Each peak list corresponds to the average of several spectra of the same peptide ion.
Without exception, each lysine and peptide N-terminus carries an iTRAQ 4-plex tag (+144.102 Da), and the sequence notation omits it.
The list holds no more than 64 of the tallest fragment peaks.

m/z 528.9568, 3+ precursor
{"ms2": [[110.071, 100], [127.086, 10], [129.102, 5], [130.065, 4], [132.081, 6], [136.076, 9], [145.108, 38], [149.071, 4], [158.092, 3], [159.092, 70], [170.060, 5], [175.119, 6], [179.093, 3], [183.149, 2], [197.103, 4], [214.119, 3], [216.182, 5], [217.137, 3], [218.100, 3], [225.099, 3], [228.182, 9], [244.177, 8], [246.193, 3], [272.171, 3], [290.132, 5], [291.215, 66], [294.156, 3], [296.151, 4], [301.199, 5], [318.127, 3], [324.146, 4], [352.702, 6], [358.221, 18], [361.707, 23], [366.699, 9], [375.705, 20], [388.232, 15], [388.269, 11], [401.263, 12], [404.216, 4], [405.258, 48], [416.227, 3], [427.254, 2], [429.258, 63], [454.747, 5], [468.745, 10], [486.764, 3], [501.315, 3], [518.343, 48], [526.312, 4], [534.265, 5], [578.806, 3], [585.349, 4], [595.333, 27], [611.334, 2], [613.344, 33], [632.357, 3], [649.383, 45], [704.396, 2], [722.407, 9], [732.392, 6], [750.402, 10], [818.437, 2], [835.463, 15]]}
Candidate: VNAPSHWMLNK, probability 99%
Formula: C66[13C]6H113N19[15N]2O17S
Monoisotopic mass: 1583.8486 Da
Share of listed intensity explained: 83%
Order not shown by the fragments: none
Identified fragments: 110.071: H immonium | 145.108: cleaved tag | 159.092: W immonium | 197.103: int SH-CO | 216.182: a1 | 225.099: int SH | 244.177: b1 | 290.132: int WM-CO | 291.215: y1 | 296.151: int HW-CO | 318.127: int WM | 324.146: int HW | 358.221: b2 | 366.699: b6-H2O++ | 375.705: b6++ | 388.232: y2-NH3 | 401.263: a3 | 405.258: y2 | 429.258: b3 | 468.745: b7++ | 486.764: y6++ | 501.315: y3-NH3 | 518.343: y3 | 526.312: b4 | 534.265: b8++ | 578.806: y8++ | 585.349: a5 | 595.333: b5-H2O | 613.344: b5 | 632.357: y4-NH3 | 649.383: y4 | 722.407: a6 | 732.392: b6-H2O | 750.402: b6 | 818.437: y5-NH3 | 835.463: y5

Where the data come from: Taxon: Plasmodium falciparum. Fragmentation = HCD.